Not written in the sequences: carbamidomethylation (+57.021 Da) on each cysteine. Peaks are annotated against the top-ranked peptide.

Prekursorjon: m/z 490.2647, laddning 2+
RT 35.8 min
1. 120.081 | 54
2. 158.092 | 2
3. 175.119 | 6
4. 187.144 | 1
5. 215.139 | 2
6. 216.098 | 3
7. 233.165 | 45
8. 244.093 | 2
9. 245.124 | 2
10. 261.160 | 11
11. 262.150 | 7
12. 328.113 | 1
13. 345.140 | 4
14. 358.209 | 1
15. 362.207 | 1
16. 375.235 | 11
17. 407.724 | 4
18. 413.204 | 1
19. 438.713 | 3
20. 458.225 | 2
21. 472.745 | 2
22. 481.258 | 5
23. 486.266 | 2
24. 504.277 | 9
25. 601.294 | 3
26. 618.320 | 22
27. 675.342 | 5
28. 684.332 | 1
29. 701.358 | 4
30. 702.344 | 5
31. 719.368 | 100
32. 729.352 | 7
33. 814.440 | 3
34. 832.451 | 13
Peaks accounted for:
ion	m/z
y1 +R	175.12
y2 +S	262.15
y3 +L	375.24
y4 +E	504.28
y5 +N	618.32
y6 +T	719.37
y7 +L	832.45
b2 +FL	261.16
b3 +T	362.21
y1-17	158.09
y2-17	245.12
y3-17	358.21
y4-18	486.27
y5-17	601.29
y6-17	702.34
y7-18	814.44
y7-18^2	407.72
a2	233.17
precursor-18^2	481.26
internal-LT-28	187.14
internal-LT	215.14
internal-TN	216.10
internal-NE	244.09
internal-TNE	345.14
internal-LTNE	458.23
imm(F)	120.08
Call: FLTNELSR (0.99)
Mods: none; Calculated mass: 978.5134 Da; Bonds covered: 7 of 7; Source protein: Coiled-coil domain-containing protein 6 (CCDC6, Q16204); Location: 140-147; Protein's organism: Homo sapiens; Neutral mass: 978.515 Da; Residues the ladder does not order: none

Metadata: Species sampled: Homo sapiens. Note that fragmentation was by HCD.